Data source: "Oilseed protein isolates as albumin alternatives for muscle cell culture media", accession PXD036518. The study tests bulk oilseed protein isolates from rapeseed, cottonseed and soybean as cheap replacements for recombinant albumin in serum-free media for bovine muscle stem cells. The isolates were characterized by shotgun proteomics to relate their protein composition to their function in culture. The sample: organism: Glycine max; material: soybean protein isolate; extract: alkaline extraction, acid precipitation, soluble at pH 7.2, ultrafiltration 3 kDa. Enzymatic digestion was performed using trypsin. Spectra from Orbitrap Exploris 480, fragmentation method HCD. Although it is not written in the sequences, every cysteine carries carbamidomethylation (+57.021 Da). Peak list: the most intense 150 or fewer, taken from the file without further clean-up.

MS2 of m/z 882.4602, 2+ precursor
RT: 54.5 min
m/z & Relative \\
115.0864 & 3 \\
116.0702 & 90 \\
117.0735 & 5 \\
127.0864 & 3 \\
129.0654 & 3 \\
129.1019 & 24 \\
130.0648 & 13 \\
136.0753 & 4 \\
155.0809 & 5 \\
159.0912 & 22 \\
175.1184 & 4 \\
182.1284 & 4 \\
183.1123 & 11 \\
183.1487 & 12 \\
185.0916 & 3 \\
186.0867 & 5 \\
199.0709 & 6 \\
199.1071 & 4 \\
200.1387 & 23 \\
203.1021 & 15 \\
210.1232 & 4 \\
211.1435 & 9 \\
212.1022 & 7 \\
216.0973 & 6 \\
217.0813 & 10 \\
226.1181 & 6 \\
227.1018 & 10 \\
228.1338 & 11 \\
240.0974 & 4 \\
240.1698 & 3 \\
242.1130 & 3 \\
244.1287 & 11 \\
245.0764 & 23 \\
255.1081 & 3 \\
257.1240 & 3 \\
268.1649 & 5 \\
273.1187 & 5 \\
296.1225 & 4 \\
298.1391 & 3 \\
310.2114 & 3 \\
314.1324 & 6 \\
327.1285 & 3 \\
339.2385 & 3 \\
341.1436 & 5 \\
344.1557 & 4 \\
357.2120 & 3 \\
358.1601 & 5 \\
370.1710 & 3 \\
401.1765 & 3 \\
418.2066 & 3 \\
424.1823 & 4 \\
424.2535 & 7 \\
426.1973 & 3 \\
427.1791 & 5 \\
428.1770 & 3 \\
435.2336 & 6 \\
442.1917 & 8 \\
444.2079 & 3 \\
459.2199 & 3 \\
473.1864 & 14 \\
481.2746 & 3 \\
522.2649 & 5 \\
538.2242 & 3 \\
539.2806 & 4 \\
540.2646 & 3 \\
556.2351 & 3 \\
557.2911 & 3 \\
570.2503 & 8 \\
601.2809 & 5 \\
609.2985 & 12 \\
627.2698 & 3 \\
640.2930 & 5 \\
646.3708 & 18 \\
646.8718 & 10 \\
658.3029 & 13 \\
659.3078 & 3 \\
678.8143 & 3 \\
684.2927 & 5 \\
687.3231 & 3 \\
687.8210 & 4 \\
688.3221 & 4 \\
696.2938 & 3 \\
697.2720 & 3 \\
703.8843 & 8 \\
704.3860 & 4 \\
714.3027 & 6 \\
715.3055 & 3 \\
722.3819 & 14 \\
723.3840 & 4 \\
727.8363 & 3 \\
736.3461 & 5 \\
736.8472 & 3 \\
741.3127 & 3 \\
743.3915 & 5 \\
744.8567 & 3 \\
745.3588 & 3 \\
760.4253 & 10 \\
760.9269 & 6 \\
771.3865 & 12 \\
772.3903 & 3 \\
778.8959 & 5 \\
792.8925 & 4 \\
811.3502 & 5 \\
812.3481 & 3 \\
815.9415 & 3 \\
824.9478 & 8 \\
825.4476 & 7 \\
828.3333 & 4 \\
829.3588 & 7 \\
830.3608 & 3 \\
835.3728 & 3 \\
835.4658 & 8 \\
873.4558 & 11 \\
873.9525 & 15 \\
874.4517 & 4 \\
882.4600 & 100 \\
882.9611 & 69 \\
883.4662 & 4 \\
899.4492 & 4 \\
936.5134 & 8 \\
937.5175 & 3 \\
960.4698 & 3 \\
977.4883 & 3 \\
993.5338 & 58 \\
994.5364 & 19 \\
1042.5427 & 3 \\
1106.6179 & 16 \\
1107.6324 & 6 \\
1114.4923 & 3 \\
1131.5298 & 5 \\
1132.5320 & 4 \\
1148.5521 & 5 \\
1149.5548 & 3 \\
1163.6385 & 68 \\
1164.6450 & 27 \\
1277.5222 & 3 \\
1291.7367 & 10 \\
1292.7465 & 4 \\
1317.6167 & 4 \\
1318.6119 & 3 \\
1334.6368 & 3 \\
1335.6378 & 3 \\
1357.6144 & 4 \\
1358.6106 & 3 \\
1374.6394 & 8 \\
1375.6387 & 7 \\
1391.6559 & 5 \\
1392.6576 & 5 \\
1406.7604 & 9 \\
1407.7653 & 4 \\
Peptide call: N[+0.9840]ELDKGIGTIISSPYR 0.99
Modifications: deamidation on N1; Elemental formula: C77H126N20O27; Mass error: -2.4 ppm; Matched intensity: 54%; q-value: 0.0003
Assignments:
m/z 136.08: imm(Y)
m/z 175.12: y1
m/z 185.09: int. SP
m/z 217.08: a2
m/z 228.13: int. GIG
m/z 244.13: int. DK
m/z 245.08: b2
m/z 357.21: int. LDK
m/z 358.16: b3
m/z 418.21: y3-NH3
m/z 435.23: y3
m/z 473.19: b4
m/z 522.26: y4
m/z 601.28: b5
m/z 609.30: y5
m/z 640.29: b6-H2O
m/z 646.37: y12 2+
m/z 646.87: y12 2+ iso1
m/z 658.30: b6
m/z 659.31: b6 iso1
m/z 703.88: y13 2+
m/z 704.39: y13 2+ iso1
m/z 722.38: y6
m/z 723.38: y6 iso1
m/z 743.39: a7
m/z 760.43: y14 2+
m/z 760.93: y14 2+ iso1
m/z 771.39: b7
m/z 772.39: b7 iso1
m/z 815.94: y15-H2O 2+
m/z 824.95: y15 2+
m/z 825.45: y15 2+ iso1
m/z 835.47: y7
m/z 873.46: precursor-H2O 2+
m/z 873.95: precursor-NH3 2+
m/z 874.45: precursor-NH3 2+ iso1
m/z 882.46: precursor 2+
m/z 882.96: precursor 2+ iso1
m/z 883.47: precursor 2+ iso2
m/z 936.51: y8
m/z 937.52: y8 iso1
m/z 993.53: y9
m/z 994.54: y9 iso1
m/z 1042.54: b10
m/z 1106.62: y10
m/z 1163.64: y11
m/z 1164.65: y11 iso1
m/z 1291.74: y12
m/z 1292.75: y12 iso1
m/z 1406.76: y13
m/z 1407.77: y13 iso1